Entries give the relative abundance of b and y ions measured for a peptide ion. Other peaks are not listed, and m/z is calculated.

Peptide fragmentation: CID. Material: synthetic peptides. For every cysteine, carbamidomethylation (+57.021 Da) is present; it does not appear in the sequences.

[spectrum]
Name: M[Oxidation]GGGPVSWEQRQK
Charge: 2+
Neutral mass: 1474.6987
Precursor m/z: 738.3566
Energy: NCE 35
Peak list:
262.086 (2.24) <b3>
275.171 (4.92) <y2>
319.107 (6.76) <b4>
416.160 (2.44) <b5>
431.272 (22.31) <y3>
481.246 (3.57) <y7(2+)>
515.228 (19.31) <b6>
530.780 (2.05) <y8(2+)>
559.331 (53.56) <y4>
579.307 (23.23) <y9(2+)>
601.275 (4.27) <b11(2+)>
602.260 (5.63) <b7>
607.817 (11.63) <y10(2+)>
636.328 (39.14) <y11(2+)>
664.839 (9.48) <y12(2+)>
665.304 (26.68) <b12(2+)>
688.374 (52.69) <y5>
788.340 (4.93) <b8>
874.453 (40.48) <y6>
917.382 (13.22) <b9>
961.485 (100.00) <y7>
1045.441 (3.86) <b10>
1060.553 (5.73) <y8>
1157.606 (14.03) <y9>
1201.542 (10.28) <b11>
1214.628 (4.73) <y10>
1271.649 (1.65) <y11>
1328.671 (2.19) <y12>
1329.600 (8.87) <b12>

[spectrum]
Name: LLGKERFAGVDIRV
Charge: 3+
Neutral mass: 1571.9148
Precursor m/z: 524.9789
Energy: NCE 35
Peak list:
194.139 (0.03) <y3(2+)>
206.650 (0.01) <b4(2+)>
227.175 (4.02) <b2>
251.653 (0.06) <y4(2+)>
271.171 (0.24) <b5(2+)>
274.187 (0.29) <y2>
284.197 (0.52) <b3>
301.187 (0.18) <y5(2+)>
329.698 (0.72) <y6(2+)>
349.221 (0.70) <b6(2+)>
365.216 (0.06) <y7(2+)>
387.271 (51.37) <y3>
412.292 (0.52) <b4>
438.751 (0.10) <y8(2+)>
502.298 (2.67) <y4>
516.801 (0.24) <y9(2+)>
536.319 (1.06) <b10(2+)>
541.334 (0.62) <b5>
593.833 (89.65) <b11(2+)>
601.367 (0.62) <y5>
645.370 (3.79) <y11(2+)>
650.375 (0.34) <b12(2+)>
658.388 (3.44) <y6>
673.881 (100.00) <y12(2+)>
697.436 (0.20) <b6>
728.425 (0.12) <b13(2+)>
729.425 (0.90) <y7>
730.423 (6.16) <y13(2+)>
844.504 (0.26) <b7>
876.494 (0.58) <y8>
915.541 (0.20) <b8>
972.562 (0.13) <b9>
1032.595 (0.02) <y9>
1071.631 (0.05) <b10>
1186.658 (0.03) <b11>
1299.742 (0.01) <b12>

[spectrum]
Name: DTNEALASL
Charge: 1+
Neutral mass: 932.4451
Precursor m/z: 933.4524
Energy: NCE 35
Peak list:
290.171 (0.14) <y3>
331.125 (0.61) <b3>
403.255 (0.84) <y4>
460.167 (1.26) <b4>
474.292 (1.42) <y5>
531.205 (6.79) <b5>
603.335 (1.04) <y6>
644.289 (31.05) <b6>
715.326 (73.14) <b7>
717.378 (1.88) <y7>
802.358 (100.00) <b8>
818.425 (4.56) <y8>

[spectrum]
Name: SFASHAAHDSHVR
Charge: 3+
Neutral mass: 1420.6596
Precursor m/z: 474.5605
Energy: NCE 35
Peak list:
137.597 (0.03) <y2(2+)>
175.119 (4.07) <y1>
206.127 (2.23) <y3(2+)>
235.108 (41.14) <b2>
249.643 (7.87) <y4(2+)>
265.622 (0.31) <b5(2+)>
274.187 (4.36) <y2>
301.140 (0.25) <b6(2+)>
306.145 (8.94) <b3>
307.156 (5.14) <y5(2+)>
336.659 (0.52) <b7(2+)>
375.686 (11.19) <y6(2+)>
393.177 (2.79) <b4>
405.188 (13.28) <b8(2+)>
411.204 (12.94) <y7(2+)>
411.246 (12.94) <y3>
446.723 (25.95) <y8(2+)>
462.702 (46.22) <b9(2+)>
498.278 (21.35) <y4>
506.218 (7.22) <b10(2+)>
515.252 (0.11) <y9(2+)>
530.236 (2.79) <b5>
558.768 (100.00) <y10(2+)>
574.747 (2.57) <b11(2+)>
601.273 (3.32) <b6>
613.305 (21.66) <y5>
624.281 (5.00) <b12(2+)>
672.310 (4.63) <b7>
750.364 (7.90) <y6>
809.369 (1.01) <b8>
821.401 (8.48) <y7>
892.438 (5.94) <y8>
924.396 (2.57) <b9>
1011.428 (0.33) <b10>
1029.497 (0.08) <y9>
1116.529 (0.04) <y10>
1148.487 (0.02) <b11>

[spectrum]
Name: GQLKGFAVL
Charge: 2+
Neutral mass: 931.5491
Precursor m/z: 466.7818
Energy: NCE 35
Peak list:
132.102 (1.64) <y1>
186.087 (10.66) <b2>
231.170 (9.63) <y2>
299.171 (10.72) <b3>
302.207 (3.02) <y3>
317.700 (0.39) <y6(2+)>
351.700 (2.65) <b7(2+)>
401.235 (77.34) <b8(2+)>
427.266 (8.76) <b4>
438.271 (0.60) <y8(2+)>
449.276 (6.88) <y4>
484.288 (0.43) <b5>
506.297 (2.77) <y5>
631.356 (6.68) <b6>
634.392 (15.20) <y6>
702.393 (26.20) <b7>
747.476 (20.14) <y7>
801.462 (100.00) <b8>

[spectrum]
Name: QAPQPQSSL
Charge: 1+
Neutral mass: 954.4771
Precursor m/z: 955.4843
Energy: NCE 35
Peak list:
297.156 (0.39) <b3>
306.166 (0.03) <y3>
425.214 (2.37) <b4>
434.225 (1.00) <y4>
522.267 (0.80) <b5>
531.277 (60.94) <y5>
650.326 (2.44) <b6>
659.336 (0.61) <y6>
737.358 (3.06) <b7>
756.389 (100.00) <y7>
824.390 (6.56) <b8>
827.426 (1.73) <y8>

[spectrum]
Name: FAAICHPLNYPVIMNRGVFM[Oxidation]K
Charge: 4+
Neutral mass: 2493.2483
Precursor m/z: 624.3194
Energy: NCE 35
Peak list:
219.113 (17.75) <b2>
221.112 (0.21) <y3(2+)>
251.807 (0.29) <y6(3+)>
289.822 (7.41) <y7(3+)>
290.150 (7.41) <b3>
294.148 (0.52) <y2>
299.157 (0.70) <y5(2+)>
333.502 (0.40) <y8(3+)>
350.665 (0.83) <b6(2+)>
371.197 (1.40) <y9(3+)>
377.207 (0.82) <y6(2+)>
399.192 (1.69) <b7(2+)>
403.234 (2.55) <b4>
404.219 (1.08) <y10(3+)>
434.229 (1.32) <y7(2+)>
436.570 (3.64) <y11(3+)>
441.217 (1.58) <y3>
455.734 (1.96) <b8(2+)>
490.925 (3.28) <y12(3+)>
499.749 (2.03) <y8(2+)>
512.755 (3.04) <b9(2+)>
528.939 (2.61) <y13(3+)>
540.285 (1.75) <y4>
556.291 (3.00) <y9(2+)>
563.265 (3.13) <b5>
594.287 (9.58) <b10(2+)>
597.307 (3.72) <y5>
598.985 (22.69) <y15(3+)>
605.825 (27.88) <y10(2+)>
633.324 (1.06) <b16(3+)>
642.813 (3.64) <b11(2+)>
644.671 (5.92) <y16(3+)>
652.331 (2.06) <b17(3+)>
654.352 (22.41) <y11(2+)>
685.354 (1.25) <b18(3+)>
692.348 (4.60) <b12(2+)>
698.014 (46.90) <y17(3+)>
700.324 (4.95) <b6>
734.376 (2.15) <b19(3+)>
735.883 (80.57) <y12(2+)>
748.890 (2.14) <b13(2+)>
753.408 (4.19) <y6>
759.388 (3.77) <y19(3+)>
783.388 (100.00) <b20(3+)>
792.905 (5.83) <y13(2+)>
797.376 (4.20) <b7>
814.410 (5.42) <b14(2+)>
849.447 (5.74) <y14(2+)>
867.451 (1.34) <y7>
871.431 (2.56) <b15(2+)>
897.973 (21.84) <y15(2+)>
910.460 (0.50) <b8>
949.482 (1.45) <b16(2+)>
966.503 (5.39) <y16(2+)>
977.993 (1.53) <b17(2+)>
998.491 (0.09) <y8>
1024.503 (1.10) <b9>
1103.060 (0.93) <y18(2+)>
1111.575 (0.62) <y9>
1187.567 (0.68) <b10>
1210.644 (0.17) <y10>
1383.688 (0.17) <b12>

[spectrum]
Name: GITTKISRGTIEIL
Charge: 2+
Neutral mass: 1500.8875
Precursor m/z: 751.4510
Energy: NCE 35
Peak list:
245.186 (0.80) <y2>
272.160 (0.48) <b3>
373.208 (0.60) <b4>
374.229 (0.86) <y3>
401.245 (0.41) <y7(2+)>
429.264 (0.34) <b8(2+)>
487.313 (0.82) <y4>
501.303 (1.32) <b5>
508.298 (1.12) <b10(2+)>
564.840 (2.29) <b11(2+)>
565.351 (1.93) <y10(2+)>
588.360 (0.84) <y5>
614.387 (5.75) <b6>
615.874 (4.45) <y11(2+)>
629.362 (20.52) <b12(2+)>
645.382 (1.17) <y6>
666.398 (1.88) <y12(2+)>
685.904 (100.00) <b13(2+)>
701.419 (2.01) <b7>
722.940 (0.08) <y13(2+)>
801.483 (1.57) <y7>
857.520 (3.15) <b8>
888.515 (7.01) <y8>
914.542 (0.79) <b9>
1001.599 (10.46) <y9>
1015.589 (2.52) <b10>
1128.674 (5.33) <b11>
1129.694 (4.31) <y10>
1230.742 (0.83) <y11>
1257.716 (3.24) <b12>
1331.789 (0.44) <y12>
1370.800 (1.32) <b13>

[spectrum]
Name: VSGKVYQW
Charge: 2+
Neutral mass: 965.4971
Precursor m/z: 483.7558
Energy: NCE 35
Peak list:
187.108 (14.99) <b2>
205.097 (46.46) <y1>
236.150 (0.05) <b5(2+)>
244.129 (0.14) <b3>
333.156 (8.28) <y2>
362.195 (0.30) <y5(2+)>
372.224 (6.32) <b4>
381.711 (7.14) <b7(2+)>
434.222 (1.66) <y7(2+)>
471.293 (10.11) <b5>
496.219 (4.47) <y3>
595.287 (3.65) <y4>
634.356 (13.12) <b6>
723.382 (1.18) <y5>
762.414 (100.00) <b7>
780.404 (40.04) <y6>
867.436 (17.69) <y7>